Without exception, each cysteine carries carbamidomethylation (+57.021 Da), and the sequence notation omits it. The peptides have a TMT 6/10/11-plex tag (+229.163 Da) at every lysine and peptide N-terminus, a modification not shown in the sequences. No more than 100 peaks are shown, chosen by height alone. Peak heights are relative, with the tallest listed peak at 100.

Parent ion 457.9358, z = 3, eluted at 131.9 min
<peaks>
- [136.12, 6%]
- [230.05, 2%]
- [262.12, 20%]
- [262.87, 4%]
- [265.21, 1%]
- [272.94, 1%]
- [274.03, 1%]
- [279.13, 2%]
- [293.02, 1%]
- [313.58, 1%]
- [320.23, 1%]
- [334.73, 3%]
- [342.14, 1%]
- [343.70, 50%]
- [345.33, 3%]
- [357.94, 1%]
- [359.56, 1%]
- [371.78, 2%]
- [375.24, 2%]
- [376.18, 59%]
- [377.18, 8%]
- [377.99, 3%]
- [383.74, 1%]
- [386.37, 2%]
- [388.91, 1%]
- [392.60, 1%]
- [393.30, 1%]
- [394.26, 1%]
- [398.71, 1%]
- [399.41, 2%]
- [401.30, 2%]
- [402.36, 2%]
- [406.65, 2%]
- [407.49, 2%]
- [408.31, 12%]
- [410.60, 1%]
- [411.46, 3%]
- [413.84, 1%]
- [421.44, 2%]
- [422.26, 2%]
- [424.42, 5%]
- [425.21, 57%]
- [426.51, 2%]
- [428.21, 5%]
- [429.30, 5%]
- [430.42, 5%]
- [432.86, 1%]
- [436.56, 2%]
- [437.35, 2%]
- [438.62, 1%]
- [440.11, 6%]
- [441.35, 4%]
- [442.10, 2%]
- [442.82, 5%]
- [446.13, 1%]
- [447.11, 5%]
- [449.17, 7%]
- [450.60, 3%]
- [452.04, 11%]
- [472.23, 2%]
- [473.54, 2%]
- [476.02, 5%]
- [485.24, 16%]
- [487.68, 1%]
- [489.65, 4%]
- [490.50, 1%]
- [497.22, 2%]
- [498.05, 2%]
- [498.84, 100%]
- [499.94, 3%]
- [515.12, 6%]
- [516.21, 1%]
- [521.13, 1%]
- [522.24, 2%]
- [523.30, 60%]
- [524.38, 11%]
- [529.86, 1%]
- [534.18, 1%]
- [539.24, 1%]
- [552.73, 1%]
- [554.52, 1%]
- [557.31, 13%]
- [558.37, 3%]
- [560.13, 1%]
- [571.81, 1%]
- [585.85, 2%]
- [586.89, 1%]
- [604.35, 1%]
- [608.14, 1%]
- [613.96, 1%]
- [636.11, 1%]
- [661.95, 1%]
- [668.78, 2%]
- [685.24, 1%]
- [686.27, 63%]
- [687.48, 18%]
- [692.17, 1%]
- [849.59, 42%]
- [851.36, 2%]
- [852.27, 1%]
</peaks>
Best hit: DLVEYFK
Conf.: highly likely
Modifications: only the fixed ones; Precursor mass error: +0.3 ppm
What each peak is: imm(Y) at 136.12, y2++ at 262.12, b4++ at 343.70, y1 at 376.18, y1 M+1 at 377.18, y4++ at 408.31, b5++ at 425.21, parent-H2O+++ at 452.04, b6++ at 498.84, y2 at 523.30, y2 M+1 at 524.38, b3 at 557.31, b3 M+1 at 558.37, y3 or b4 at 686.27, b5 at 849.59

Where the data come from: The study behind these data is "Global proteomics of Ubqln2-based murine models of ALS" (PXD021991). Species listed for the study: Homo sapiens and Mus musculus. Sample conditions: material: hippocampus; tmt channels: Ubqln2 knockout and wild type littermates mixed; method: TMT10-plex SPS-MS3, Orbitrap Fusion; fraction: 11. Proteolysis: trypsin. Method used for fragmentation: CID. Fragment masses are of low resolution, good to about 0.5 m/z.